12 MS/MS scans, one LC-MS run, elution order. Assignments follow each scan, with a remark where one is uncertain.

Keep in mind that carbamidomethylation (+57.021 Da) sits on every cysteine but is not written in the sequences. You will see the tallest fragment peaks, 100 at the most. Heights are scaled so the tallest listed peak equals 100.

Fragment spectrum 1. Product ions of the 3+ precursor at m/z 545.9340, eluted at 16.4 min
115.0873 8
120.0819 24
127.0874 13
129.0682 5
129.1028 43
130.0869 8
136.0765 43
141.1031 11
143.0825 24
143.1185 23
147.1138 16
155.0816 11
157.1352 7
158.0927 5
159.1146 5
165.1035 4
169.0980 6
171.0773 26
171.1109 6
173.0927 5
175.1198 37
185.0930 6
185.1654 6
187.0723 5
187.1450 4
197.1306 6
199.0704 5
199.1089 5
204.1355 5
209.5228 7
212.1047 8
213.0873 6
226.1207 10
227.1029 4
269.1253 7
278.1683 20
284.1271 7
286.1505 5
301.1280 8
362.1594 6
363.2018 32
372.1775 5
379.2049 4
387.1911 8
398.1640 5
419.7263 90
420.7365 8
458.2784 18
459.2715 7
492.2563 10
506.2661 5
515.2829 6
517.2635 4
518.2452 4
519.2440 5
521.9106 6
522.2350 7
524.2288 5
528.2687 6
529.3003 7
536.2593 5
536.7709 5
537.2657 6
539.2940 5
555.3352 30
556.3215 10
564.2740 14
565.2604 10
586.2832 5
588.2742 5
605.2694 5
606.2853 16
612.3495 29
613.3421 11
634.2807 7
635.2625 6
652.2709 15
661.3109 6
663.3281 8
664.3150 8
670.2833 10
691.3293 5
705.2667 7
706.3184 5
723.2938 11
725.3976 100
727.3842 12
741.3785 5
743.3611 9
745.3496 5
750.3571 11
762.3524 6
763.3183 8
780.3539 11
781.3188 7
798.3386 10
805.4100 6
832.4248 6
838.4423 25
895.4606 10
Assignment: GPNGEAGSAGP[+15.9949]P[+15.9949]GPP[+15.9949]GLR (0.75)
Fragment assignments:
m/z 127.0874: a2
m/z 129.0682: AG internal
m/z 143.0825: GP[+15.9949]-CO internal
m/z 155.0816: b2
m/z 158.0927: y1-NH3
m/z 171.0773: GP[+15.9949] internal
m/z 175.1198: y1
m/z 187.0723: GE internal
m/z 199.1089: P[+15.9949]P[+15.9949]-CO internal
m/z 212.1047: PN internal
m/z 227.1029: P[+15.9949]P[+15.9949] internal
m/z 269.1253: b3
m/z 278.1683: y5++
m/z 284.1271: GP[+15.9949]P[+15.9949] internal
m/z 363.2018: y7++
m/z 419.7263: y8++
m/z 458.2784: y4
m/z 555.3352: y5
m/z 612.3495: y6
m/z 652.2709: b8-H2O
m/z 670.2833: b8
m/z 725.3976: y7
m/z 781.3188: b10-NH3
m/z 798.3386: b10
m/z 838.4423: y8
m/z 895.4606: y9

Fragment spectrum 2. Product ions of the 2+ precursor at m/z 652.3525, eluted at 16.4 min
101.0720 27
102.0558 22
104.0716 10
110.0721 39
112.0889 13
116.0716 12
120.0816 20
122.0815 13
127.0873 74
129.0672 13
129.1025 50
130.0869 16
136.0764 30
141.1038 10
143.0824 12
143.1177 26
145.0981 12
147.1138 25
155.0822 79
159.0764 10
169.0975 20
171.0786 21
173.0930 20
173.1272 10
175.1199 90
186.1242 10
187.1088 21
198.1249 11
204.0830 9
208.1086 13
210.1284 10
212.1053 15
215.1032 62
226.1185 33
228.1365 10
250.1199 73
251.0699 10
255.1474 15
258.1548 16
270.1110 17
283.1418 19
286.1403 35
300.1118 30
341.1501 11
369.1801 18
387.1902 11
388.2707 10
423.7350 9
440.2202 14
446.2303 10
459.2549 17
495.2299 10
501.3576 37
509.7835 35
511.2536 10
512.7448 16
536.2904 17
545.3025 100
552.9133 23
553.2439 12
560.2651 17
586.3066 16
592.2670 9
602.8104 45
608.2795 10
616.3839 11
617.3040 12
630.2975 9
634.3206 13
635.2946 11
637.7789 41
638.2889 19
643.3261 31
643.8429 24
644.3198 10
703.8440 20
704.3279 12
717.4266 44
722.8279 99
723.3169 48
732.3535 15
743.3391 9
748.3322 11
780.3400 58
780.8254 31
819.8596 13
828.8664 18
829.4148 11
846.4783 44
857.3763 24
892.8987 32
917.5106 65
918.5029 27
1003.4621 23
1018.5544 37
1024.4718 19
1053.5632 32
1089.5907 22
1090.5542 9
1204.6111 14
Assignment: VDATAETDLAK[+14.0157]R (0.85)
PTMs: methylation on K11
Chemical formula: C54H94N16O21
Cleavages seen: 10 of 11
Fragment assignments:
m/z 102.0558: Imm-E
m/z 112.0889: Imm-R-NH3
m/z 175.1199: y1
m/z 187.1088: a2
m/z 215.1032: b2
m/z 286.1403: b3
m/z 369.1801: b4-H2O
m/z 387.1902: b4
m/z 388.2707: y3
m/z 423.7350: y7++
m/z 440.2202: b5-H2O
m/z 459.2549: y8++
m/z 501.3576: y4
m/z 509.7835: y9++
m/z 536.2904: y10-H2O++
m/z 545.3025: y10++
m/z 602.8104: y11++
m/z 616.3839: y5
m/z 643.8429: parent-NH3++
m/z 717.4266: y6
m/z 846.4783: y7
m/z 917.5106: y8
m/z 1018.5544: y9
m/z 1089.5907: y10
m/z 1204.6111: y11

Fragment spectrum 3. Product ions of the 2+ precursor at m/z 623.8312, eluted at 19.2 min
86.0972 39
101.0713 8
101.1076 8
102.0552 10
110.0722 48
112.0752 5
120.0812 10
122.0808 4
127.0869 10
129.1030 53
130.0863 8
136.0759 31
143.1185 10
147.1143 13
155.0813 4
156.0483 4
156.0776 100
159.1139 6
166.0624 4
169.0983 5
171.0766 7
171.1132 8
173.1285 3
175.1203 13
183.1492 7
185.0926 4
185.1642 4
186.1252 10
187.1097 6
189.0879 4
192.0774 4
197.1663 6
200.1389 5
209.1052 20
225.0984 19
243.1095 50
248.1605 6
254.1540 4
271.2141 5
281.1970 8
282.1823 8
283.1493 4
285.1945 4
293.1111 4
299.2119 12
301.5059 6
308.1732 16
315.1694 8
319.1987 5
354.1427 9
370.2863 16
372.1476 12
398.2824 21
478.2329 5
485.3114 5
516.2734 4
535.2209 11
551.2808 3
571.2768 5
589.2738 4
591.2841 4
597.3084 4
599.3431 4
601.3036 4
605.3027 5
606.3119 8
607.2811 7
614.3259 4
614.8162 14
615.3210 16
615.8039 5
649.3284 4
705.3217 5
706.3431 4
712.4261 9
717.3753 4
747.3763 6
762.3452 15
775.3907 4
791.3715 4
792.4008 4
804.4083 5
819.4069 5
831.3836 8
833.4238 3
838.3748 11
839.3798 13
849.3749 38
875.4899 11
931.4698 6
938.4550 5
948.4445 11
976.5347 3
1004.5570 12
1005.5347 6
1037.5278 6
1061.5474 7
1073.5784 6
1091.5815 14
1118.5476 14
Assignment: no reliable match

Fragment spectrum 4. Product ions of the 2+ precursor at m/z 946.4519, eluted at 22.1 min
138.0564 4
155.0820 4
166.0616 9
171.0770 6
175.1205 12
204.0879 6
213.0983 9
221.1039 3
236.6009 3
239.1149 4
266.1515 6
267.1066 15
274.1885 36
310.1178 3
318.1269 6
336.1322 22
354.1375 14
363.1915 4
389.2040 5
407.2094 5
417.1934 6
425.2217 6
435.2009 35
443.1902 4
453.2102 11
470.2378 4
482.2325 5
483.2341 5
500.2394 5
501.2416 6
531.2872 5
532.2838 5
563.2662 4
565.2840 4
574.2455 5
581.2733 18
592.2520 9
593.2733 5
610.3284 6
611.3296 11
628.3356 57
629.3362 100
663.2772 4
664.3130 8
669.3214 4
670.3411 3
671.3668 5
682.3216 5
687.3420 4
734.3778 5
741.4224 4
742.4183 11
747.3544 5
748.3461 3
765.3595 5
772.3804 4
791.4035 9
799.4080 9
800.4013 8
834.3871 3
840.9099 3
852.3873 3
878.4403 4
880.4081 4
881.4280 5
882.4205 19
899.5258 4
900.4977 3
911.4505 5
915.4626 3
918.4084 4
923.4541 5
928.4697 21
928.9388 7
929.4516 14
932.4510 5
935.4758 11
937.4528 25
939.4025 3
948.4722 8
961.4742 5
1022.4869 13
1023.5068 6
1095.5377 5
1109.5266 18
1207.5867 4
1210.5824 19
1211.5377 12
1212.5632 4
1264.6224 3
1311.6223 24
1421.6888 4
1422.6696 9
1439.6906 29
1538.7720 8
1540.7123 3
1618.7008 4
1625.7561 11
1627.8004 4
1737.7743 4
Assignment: [+27.9949]-HTSVQTTSSGSGPFTDVR (0.90)
PTMs: formylation on the N-terminus
Chemical formula: C78H122N24O31
Cleavages seen: 14 of 17
Fragment assignments:
m/z 155.0820: GP internal
m/z 166.0616: b1
m/z 175.1205: y1
m/z 239.1149: a2
m/z 267.1066: b2
m/z 274.1885: y2
m/z 336.1322: b3-H2O
m/z 354.1375: b3
m/z 435.2009: b4-H2O
m/z 453.2102: b4
m/z 563.2662: b5-H2O
m/z 581.2733: b5
m/z 664.3130: b6-H2O
m/z 682.3216: b6
m/z 734.3778: y6
m/z 765.3595: b7-H2O
m/z 791.4035: y7
m/z 852.3873: b8-H2O
m/z 878.4403: y8
m/z 935.4758: y9
m/z 937.4528: parent-H2O++
m/z 939.4025: b9-H2O
m/z 1022.4869: y10
m/z 1109.5266: y11
m/z 1210.5824: y12
m/z 1311.6223: y13
m/z 1421.6888: y14-H2O
m/z 1422.6696: y14-NH3
m/z 1439.6906: y14
m/z 1538.7720: y15
m/z 1618.7008: b16
m/z 1625.7561: y16

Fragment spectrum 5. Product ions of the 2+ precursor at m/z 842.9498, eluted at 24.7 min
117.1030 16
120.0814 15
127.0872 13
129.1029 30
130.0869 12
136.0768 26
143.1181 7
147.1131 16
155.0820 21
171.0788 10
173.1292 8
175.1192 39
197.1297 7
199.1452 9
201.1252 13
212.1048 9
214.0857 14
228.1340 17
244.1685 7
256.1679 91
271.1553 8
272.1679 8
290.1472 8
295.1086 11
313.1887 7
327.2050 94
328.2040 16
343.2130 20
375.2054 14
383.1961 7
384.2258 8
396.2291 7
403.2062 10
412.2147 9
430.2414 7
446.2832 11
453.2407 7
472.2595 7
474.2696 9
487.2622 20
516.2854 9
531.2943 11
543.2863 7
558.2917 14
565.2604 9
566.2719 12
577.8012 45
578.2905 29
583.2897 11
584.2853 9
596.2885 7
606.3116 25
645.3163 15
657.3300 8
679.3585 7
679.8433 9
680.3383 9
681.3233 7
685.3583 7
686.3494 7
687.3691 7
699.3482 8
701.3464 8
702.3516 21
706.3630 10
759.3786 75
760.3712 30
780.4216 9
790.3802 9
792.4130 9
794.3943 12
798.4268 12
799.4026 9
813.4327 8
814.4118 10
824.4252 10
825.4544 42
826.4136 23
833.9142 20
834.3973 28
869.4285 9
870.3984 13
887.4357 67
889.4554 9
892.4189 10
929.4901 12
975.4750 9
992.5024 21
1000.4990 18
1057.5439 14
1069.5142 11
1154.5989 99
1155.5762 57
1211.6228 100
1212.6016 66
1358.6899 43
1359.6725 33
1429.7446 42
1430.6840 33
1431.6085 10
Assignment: VK[+27.9949]AFGPGLQGGSAGSPAR (0.65); or [+27.9949]-VKAFGPGLQGGSAGSPAR (0.25)
Localization is not certain.
Fragment assignments (first sequence):
m/z 120.0814: Imm-F
m/z 127.0872: GP-CO internal
m/z 155.0820: GP internal
m/z 175.1192: y1
m/z 212.1048: GPG internal
m/z 228.1340: K[+27.9949]A internal
m/z 256.1679: b2
m/z 327.2050: b3
m/z 343.2130: y3
m/z 375.2054: K[+27.9949]AF internal
m/z 430.2414: y4
m/z 474.2696: b4
m/z 487.2622: y5
m/z 531.2943: b5
m/z 558.2917: y6
m/z 577.8012: y13++
m/z 606.3116: y14++
m/z 679.8433: y15++
m/z 685.3583: b7
m/z 702.3516: y8
m/z 706.3630: y16-H2O++
m/z 759.3786: y9
m/z 869.4285: y10-H2O
m/z 870.3984: y10-NH3
m/z 887.4357: y10
m/z 1000.4990: y11
m/z 1057.5439: y12
m/z 1154.5989: y13
m/z 1211.6228: y14
m/z 1358.6899: y15
m/z 1429.7446: y16

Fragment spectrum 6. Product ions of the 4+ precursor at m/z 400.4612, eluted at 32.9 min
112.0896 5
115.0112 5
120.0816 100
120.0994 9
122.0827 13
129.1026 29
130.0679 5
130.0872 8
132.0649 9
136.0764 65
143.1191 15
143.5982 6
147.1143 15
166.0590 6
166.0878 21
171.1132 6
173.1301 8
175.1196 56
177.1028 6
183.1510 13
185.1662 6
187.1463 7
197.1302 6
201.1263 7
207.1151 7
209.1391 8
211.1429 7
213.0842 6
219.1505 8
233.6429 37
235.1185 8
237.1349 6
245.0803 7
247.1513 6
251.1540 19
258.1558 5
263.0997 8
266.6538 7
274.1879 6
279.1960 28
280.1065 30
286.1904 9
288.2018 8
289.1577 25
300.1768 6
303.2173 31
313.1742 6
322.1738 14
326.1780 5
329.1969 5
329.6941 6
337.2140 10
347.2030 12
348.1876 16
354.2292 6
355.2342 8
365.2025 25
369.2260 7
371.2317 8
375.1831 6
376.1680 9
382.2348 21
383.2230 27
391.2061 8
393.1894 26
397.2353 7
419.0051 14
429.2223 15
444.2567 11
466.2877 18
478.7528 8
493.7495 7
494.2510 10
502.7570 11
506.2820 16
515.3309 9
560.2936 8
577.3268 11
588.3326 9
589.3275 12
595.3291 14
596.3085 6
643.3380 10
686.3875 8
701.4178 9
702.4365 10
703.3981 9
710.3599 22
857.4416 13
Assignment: [+27.9949]-NHLLHVFDEYKR (0.85)
PTMs: formylation on the N-terminus
Chemical formula: C73H107N21O20
Cleavages seen: 10 of 11
Fragment assignments:
m/z 112.0896: Imm-R-NH3
m/z 120.0816: Imm-F
m/z 136.0764: Imm-Y
m/z 143.5982: y2-NH3++
m/z 175.1196: y1
m/z 233.6429: y3++
m/z 245.0803: DE internal
m/z 251.1540: HL internal
m/z 280.1065: b2
m/z 286.1904: y2-NH3
m/z 289.1577: y4-H2O++
m/z 303.2173: y2
m/z 322.1738: b5++
m/z 365.2025: a3
m/z 375.1831: b3-H2O
m/z 376.1680: b3-NH3
m/z 393.1894: b3
m/z 429.2223: y6++
m/z 466.2877: y3
m/z 478.7528: y7++
m/z 493.7495: b8-H2O++
m/z 494.2510: b8-NH3++
m/z 502.7570: b8++
m/z 506.2820: b4
m/z 577.3268: y4-H2O
m/z 595.3291: y4
m/z 643.3380: b5
m/z 710.3599: y5
m/z 857.4416: y6

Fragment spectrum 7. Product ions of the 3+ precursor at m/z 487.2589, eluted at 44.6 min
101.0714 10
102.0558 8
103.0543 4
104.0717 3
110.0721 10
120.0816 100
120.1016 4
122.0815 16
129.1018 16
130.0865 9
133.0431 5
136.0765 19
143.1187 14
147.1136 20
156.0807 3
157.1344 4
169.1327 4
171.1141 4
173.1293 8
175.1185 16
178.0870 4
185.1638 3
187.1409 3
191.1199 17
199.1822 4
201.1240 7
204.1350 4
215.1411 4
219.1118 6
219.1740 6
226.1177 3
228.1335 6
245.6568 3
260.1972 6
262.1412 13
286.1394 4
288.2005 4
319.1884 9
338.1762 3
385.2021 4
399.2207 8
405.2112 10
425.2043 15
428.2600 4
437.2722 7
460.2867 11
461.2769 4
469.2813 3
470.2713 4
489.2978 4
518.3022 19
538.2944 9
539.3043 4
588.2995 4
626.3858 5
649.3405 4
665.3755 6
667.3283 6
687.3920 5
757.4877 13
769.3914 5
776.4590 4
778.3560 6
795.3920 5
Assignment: FK[+14.0157]DIFQEIYDK (0.70); or FKD[+14.0157]IFQEIYDK (0.15)
Localization is not certain.
Fragment assignments (first sequence):
m/z 101.0714: Imm-Q
m/z 102.0558: Imm-E
m/z 120.0816: Imm-F
m/z 129.1018: y1-H2O
m/z 130.0865: y1-NH3
m/z 136.0765: Imm-Y
m/z 147.1136: y1
m/z 262.1412: y2
m/z 405.2112: b3
m/z 425.2043: y3
m/z 518.3022: b4
m/z 538.2944: y4
m/z 665.3755: b5
m/z 667.3283: y5
m/z 778.3560: y6-NH3
m/z 795.3920: y6

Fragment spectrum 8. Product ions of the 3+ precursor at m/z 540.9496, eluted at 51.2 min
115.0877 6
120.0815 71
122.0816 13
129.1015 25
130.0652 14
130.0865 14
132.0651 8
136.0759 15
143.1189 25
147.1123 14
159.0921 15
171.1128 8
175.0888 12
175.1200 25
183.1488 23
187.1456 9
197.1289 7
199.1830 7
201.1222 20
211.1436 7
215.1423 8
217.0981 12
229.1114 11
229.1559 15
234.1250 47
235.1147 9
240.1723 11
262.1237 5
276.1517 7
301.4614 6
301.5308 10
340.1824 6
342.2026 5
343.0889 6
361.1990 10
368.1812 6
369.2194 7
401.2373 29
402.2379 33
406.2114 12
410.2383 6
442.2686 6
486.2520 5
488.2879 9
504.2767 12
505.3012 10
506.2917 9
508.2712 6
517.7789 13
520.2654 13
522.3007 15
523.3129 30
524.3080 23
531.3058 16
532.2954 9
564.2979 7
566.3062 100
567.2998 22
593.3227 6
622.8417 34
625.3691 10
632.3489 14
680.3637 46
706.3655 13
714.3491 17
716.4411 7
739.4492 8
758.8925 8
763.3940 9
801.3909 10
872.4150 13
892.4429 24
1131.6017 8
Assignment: NFDIPK[+14.0157]EMTGIWR (0.90)
PTMs: methylation on K6
Chemical formula: C74H113N19O20S
Cleavages seen: 10 of 12
Fragment assignments:
m/z 120.0815: Imm-F
m/z 159.0921: Imm-W
m/z 175.1200: y1
m/z 234.1250: a2
m/z 262.1237: b2
m/z 361.1990: y2
m/z 517.7789: y8++
m/z 531.3058: y4
m/z 566.3062: y9++
m/z 622.8417: y10++
m/z 632.3489: y5
m/z 680.3637: y11++
m/z 763.3940: y6
m/z 892.4429: y7
m/z 1131.6017: y9

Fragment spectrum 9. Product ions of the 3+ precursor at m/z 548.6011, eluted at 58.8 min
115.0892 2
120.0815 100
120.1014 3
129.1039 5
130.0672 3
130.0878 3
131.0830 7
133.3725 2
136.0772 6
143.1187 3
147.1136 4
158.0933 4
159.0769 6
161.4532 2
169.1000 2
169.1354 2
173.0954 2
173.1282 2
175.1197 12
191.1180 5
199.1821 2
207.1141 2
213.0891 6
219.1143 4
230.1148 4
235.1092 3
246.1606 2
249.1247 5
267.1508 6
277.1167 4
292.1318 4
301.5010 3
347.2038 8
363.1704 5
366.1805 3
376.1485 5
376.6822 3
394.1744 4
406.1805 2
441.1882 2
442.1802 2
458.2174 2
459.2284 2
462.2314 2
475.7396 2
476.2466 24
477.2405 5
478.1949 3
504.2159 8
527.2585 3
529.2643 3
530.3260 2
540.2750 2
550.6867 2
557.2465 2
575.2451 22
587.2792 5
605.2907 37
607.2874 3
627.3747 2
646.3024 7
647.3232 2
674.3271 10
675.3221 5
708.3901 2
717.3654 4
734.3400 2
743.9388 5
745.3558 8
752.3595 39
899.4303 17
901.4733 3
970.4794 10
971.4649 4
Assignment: PDYGAAVAFFEETAR (0.99)
PTMs: none
Chemical formula: C75H106N18O24
Cleavages seen: 12 of 14
Fragment assignments:
m/z 120.0815: Imm-F
m/z 136.0772: Imm-Y
m/z 158.0933: y1-NH3
m/z 175.1197: y1
m/z 191.1180: AF-CO internal
m/z 213.0891: b2
m/z 219.1143: AF internal
m/z 230.1148: y4-NH3++
m/z 246.1606: y2
m/z 292.1318: YGA internal
m/z 347.2038: y3
m/z 363.1704: YGAA internal
m/z 366.1805: AFF internal
m/z 376.1485: b3
m/z 376.6822: y6++
m/z 459.2284: y4-NH3
m/z 476.2466: y4
m/z 504.2159: b5
m/z 557.2465: b6-H2O
m/z 575.2451: b6
m/z 587.2792: y5-H2O
m/z 605.2907: y5
m/z 674.3271: b7
m/z 734.3400: y6-H2O
m/z 745.3558: b8
m/z 752.3595: y6
m/z 899.4303: y7
m/z 970.4794: y8

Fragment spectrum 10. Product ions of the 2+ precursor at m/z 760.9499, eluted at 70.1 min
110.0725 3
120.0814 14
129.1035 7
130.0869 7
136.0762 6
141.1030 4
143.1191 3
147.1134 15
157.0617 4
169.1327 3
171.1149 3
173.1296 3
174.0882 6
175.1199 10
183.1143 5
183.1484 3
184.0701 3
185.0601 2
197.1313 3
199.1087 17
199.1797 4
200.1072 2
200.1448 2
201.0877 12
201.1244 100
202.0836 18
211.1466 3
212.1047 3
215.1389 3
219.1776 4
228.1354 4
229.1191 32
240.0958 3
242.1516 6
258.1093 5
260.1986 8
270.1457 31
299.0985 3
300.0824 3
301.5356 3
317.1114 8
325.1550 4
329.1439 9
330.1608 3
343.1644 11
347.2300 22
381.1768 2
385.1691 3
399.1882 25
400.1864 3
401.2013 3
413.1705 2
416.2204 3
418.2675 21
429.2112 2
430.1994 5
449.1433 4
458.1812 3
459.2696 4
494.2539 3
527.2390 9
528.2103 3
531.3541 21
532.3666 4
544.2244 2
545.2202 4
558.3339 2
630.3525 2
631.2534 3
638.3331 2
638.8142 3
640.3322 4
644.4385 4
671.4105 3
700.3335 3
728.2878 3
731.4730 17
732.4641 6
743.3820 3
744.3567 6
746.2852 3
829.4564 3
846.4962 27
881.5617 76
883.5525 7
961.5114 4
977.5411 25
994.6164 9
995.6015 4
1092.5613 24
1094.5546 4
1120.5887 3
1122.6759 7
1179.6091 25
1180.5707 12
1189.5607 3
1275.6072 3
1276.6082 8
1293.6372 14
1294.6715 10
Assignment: [+27.9949]-AVAEQIPLLVQGVR (0.90)
PTMs: formylation on the N-terminus
Chemical formula: C68H117N19O20
Cleavages seen: 7 of 13
Fragment assignments:
m/z 171.1149: a2
m/z 175.1199: y1
m/z 199.1087: b2
m/z 242.1516: a3
m/z 270.1457: b3
m/z 329.1439: AEQ internal
m/z 381.1768: b4-H2O
m/z 399.1882: b4
m/z 459.2696: y4
m/z 558.3339: y5
m/z 640.3322: b6
m/z 881.5617: y8

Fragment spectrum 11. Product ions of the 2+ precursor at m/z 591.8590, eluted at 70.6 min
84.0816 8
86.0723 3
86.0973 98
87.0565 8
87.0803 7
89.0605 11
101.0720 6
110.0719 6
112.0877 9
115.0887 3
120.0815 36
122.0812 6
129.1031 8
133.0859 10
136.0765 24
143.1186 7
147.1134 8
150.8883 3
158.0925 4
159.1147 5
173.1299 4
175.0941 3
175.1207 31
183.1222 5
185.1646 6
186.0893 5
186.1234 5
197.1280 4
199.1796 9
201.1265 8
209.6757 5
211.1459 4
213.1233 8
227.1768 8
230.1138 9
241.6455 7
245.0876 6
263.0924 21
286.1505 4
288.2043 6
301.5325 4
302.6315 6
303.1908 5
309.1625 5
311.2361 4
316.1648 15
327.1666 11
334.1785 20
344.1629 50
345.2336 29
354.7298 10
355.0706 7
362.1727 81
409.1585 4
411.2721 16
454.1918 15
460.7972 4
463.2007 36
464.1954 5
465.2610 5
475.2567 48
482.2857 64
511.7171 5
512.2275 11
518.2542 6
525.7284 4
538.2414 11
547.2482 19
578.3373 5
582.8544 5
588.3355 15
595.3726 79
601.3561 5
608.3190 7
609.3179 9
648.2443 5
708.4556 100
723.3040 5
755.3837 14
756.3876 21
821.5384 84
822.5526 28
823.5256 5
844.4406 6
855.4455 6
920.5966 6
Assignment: [+27.9949]-FSVLLLHGIR (0.90)
PTMs: formylation on the N-terminus
Chemical formula: C56H91N15O13
Cleavages seen: 7 of 9
Fragment assignments:
m/z 86.0973: Imm-L/I
m/z 110.0719: Imm-H
m/z 112.0877: Imm-R-NH3
m/z 120.0815: Imm-F
m/z 158.0925: y1-NH3
m/z 175.1207: y1
m/z 199.1796: LL-CO internal
m/z 227.1768: LL internal
m/z 288.2043: y2
m/z 334.1785: a3
m/z 344.1629: b3-H2O
m/z 354.7298: y6++
m/z 362.1727: b3
m/z 411.2721: y7++
m/z 465.2610: y4-NH3
m/z 475.2567: b4
m/z 482.2857: y4
m/z 578.3373: y5-NH3
m/z 582.8544: parent-H2O++
m/z 588.3355: b5
m/z 595.3726: y5
m/z 708.4556: y6
m/z 821.5384: y7
m/z 920.5966: y8

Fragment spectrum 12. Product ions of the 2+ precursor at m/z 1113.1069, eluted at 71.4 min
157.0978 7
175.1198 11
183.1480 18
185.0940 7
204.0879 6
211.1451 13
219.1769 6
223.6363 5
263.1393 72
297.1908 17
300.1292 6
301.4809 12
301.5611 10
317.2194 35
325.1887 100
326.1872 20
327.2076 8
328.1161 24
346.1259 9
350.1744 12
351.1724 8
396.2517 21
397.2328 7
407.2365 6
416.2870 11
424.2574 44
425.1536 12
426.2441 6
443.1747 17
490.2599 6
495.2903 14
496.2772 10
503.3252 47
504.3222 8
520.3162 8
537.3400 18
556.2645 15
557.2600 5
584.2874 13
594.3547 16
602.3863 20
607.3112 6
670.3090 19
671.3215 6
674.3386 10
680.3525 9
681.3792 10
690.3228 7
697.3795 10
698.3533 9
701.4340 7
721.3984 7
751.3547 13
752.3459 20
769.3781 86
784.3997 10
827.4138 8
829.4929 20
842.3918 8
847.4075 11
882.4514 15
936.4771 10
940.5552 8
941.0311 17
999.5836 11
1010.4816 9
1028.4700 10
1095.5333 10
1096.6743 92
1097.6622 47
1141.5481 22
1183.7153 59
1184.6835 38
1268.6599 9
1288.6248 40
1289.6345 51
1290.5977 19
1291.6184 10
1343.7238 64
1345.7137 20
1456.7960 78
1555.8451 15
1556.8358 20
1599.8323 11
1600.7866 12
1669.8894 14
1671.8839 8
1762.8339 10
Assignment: [+27.9949]-DTTPLNVLCSPGIQVVSVGIK (0.35); or DT[+27.9949]TPLNVLCSPGIQVVSVGIK (0.20); or DTT[+27.9949]PLNVLCSPGIQVVSVGIK (0.20)
Localization is not certain.
Fragment assignments (first sequence):
m/z 317.2194: y3
m/z 325.1887: PLN internal
m/z 328.1161: b3-H2O
m/z 346.1259: b3
m/z 416.2870: y4
m/z 424.2574: PLNV internal
m/z 443.1747: b4
m/z 495.2903: PGIQV internal
m/z 503.3252: y5
m/z 537.3400: PLNVL internal
m/z 556.2645: b5
m/z 602.3863: y6
m/z 670.3090: b6
m/z 751.3547: b7-H2O
m/z 752.3459: b7-NH3
m/z 769.3781: b7
m/z 882.4514: b8
m/z 940.5552: y18++
m/z 1096.6743: y11
m/z 1183.7153: y12
m/z 1343.7238: y13
m/z 1456.7960: y14

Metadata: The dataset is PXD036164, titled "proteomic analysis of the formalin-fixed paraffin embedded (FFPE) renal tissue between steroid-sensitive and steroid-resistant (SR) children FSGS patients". Origin (species): Homo sapiens. Proteolysis was carried out with trypsin. Instrument and fragmentation method: Q Exactive HF, HCD.